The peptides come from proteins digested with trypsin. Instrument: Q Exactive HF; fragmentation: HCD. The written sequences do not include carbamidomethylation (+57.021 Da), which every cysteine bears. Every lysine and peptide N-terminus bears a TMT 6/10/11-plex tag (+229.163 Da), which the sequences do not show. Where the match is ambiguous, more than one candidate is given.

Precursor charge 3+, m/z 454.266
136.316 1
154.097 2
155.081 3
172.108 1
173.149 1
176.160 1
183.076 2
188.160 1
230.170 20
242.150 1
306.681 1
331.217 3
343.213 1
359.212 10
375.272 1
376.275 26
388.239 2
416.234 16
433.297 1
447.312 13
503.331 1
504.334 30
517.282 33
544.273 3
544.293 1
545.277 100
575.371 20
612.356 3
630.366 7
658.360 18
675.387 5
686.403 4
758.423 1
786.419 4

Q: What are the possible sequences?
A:
* EGEIQAGAK - very strong

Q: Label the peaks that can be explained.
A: {"230.17": "cleaved tag", "242.15": "internal IQ", "331.22": "a1", "359.21": "b1", "376.28": "y1", "388.24": "a2", "416.23": "b2", "447.31": "y2", "504.33": "y3", "517.28": "a3", "545.28": "b3", "575.37": "y4", "630.37": "a4", "658.36": "b4", "686.40": "y5-NH3", "758.42": "a5", "786.42": "b5"}

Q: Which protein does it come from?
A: Cytoplasmic dynein 1 intermediate chain 2 (DYNC1I2, Q13409), residues 256 to 264.

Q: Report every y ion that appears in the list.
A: y1, y2, y3 and y4.